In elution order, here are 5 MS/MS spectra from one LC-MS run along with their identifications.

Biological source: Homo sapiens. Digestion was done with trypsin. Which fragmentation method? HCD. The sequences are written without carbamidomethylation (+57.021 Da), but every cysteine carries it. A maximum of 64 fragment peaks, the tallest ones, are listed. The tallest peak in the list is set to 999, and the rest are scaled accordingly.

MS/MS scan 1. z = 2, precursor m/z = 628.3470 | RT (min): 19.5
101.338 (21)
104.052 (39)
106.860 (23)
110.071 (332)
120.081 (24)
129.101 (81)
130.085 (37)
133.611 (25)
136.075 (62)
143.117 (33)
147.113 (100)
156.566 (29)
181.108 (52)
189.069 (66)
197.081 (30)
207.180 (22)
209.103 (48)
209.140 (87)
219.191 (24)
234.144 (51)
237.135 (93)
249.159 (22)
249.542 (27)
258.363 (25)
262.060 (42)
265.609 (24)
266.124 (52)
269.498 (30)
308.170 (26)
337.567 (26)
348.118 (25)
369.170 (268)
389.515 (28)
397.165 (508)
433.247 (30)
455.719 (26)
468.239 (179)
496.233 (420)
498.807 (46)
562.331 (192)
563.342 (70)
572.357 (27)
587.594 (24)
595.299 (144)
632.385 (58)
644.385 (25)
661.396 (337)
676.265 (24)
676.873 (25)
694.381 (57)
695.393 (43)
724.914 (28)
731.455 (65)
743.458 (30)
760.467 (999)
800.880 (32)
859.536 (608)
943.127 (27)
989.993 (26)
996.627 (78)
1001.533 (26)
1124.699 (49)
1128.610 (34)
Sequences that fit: {"MGAHVVVTARSK": "99%"}
Bonds covered: 7 of 11 | Source protein: 11-beta-hydroxysteroid dehydrogenase 1 (HSD11B1, P28845) | Taxon: Homo sapiens
Labelled peaks: 760.467: y(7), 859.536: y(8), 397.165: b(4), 496.233: b(5), 661.396: y(6), 110.071: imm(H), 369.170: a(4), 562.331: y(5), 468.239: a(5), 595.299: b(6), 147.113: y(1), 237.135: int HV, 209.140: int HV-CO, 129.101: y(1)-H2O, 189.069: b(2), 181.108: int AH-CO, 266.124: int GAH, 234.144: y(2), 209.103: int AH, 104.052: imm(M), 130.085: y(1)-NH3, 308.170: int AHV

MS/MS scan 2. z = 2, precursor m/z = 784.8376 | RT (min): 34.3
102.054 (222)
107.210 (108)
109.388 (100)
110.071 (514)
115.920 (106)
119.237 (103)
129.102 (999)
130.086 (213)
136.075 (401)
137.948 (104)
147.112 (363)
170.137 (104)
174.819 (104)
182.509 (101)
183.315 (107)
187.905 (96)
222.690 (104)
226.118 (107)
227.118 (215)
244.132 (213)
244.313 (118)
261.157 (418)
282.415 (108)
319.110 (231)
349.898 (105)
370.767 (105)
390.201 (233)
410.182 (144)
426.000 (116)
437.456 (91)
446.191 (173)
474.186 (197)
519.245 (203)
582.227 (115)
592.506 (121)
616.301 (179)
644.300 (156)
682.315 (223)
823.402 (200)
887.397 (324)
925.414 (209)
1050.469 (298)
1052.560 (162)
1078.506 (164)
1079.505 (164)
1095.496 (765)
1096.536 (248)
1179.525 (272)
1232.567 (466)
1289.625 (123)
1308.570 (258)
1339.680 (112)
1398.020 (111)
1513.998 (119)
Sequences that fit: {"[Acetyl]-M[Oxidation]FHGIQDYEENK": "99%"}
Bonds covered: 8 of 11 | Source protein: Phytanoyl-CoA dioxygenase, peroxisomal (PHYH, O14832) | Taxon: Homo sapiens
Labelled peaks: 129.102: y(1)-H2O, 1095.496: y(9), 110.071: imm(H), 1232.567: y(10), 261.157: y(2), 136.075: imm(Y), 147.112: y(1), 390.201: y(3), 319.110: b(2)-H2O, 682.315: y(5), 130.086: y(1)-NH3, 244.132: y(2)-NH3, 925.414: y(7), 519.245: y(4), 474.186: b(3), 446.191: a(3), 644.300: b(5)

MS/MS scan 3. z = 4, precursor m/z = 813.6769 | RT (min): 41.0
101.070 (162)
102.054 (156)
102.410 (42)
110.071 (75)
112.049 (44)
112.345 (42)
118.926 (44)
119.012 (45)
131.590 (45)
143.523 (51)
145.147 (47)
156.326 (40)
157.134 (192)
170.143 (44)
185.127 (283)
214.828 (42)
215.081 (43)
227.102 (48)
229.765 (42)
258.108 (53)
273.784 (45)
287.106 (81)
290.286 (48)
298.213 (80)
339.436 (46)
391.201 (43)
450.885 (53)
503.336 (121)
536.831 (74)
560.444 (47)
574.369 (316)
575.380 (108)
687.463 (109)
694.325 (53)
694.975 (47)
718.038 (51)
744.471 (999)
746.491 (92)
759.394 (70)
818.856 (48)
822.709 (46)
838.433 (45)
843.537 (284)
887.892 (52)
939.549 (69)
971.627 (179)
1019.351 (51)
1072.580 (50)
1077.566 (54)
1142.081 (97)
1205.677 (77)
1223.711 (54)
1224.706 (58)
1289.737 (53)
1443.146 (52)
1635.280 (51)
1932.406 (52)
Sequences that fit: {"LAIEAGFRHIDSAHLYNNEEQVGLAIRSK": "90%"}
Bonds covered: 8 of 28
Labelled peaks: 744.471: y(7), 574.369: y(5), 843.537: y(8), 185.127: b(2), 157.134: a(2), 101.070: imm(Q), 102.054: imm(E), 503.336: y(4), 687.463: y(6), 298.213: b(3), 110.071: imm(H), 258.108: int EQ, 718.038: b(19)+++, 391.201: int LYN

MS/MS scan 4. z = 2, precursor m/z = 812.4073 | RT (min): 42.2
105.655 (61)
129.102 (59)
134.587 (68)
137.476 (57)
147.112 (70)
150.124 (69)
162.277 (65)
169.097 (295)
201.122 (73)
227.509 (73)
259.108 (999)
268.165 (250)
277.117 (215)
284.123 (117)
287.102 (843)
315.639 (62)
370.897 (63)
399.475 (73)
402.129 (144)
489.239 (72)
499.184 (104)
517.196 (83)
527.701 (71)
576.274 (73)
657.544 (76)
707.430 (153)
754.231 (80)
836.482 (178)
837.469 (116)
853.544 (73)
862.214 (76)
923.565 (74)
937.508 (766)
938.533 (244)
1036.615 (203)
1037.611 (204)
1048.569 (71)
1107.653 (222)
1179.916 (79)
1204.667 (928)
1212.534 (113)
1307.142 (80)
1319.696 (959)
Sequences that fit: {"[Acetyl]-DFDPAVTEYIQRK": "98%"}
Bonds covered: 6 of 12 | Source protein: Fructose-1,6-bisphosphatase 1 (FBP1, P09467) | Taxon: Homo sapiens
Labelled peaks: 1319.696: y(11), 1204.667: y(10), 287.102: b(2)-H2O, 937.508: y(7), 169.097: int PA, 268.165: int PAV, 277.117: a(2), 707.430: y(5), 402.129: b(3)-H2O, 284.123: int DPA, 499.184: b(4)-H2O, 517.196: b(4), 201.122: int VT, 147.112: y(1), 129.102: y(1)-H2O

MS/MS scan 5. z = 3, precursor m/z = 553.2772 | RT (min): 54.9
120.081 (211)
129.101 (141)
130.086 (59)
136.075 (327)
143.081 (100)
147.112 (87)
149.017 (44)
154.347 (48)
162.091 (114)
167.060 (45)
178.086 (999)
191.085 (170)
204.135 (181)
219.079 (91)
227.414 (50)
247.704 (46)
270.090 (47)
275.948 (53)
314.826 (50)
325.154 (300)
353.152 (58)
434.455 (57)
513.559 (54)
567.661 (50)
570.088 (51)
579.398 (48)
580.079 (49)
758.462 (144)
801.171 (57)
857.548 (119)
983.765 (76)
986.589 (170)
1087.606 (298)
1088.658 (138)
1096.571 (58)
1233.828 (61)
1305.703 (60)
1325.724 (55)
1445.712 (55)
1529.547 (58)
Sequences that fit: {"[Acetyl]-YFSMTEVDRLGIGK": "90%"}
Bonds covered: 5 of 13 | Source protein: Arginase-1 (ARG1, P05089) | Taxon: Homo sapiens
Labelled peaks: 178.086: a(1), 136.075: imm(Y), 325.154: a(2), 1087.606: y(10), 120.081: imm(F), 204.135: y(2), 191.085: int SM-CO, 758.462: y(7), 129.101: y(1)-H2O, 219.079: int SM, 147.112: y(1), 1305.703: y(12), 130.086: y(1)-NH3, 353.152: b(2)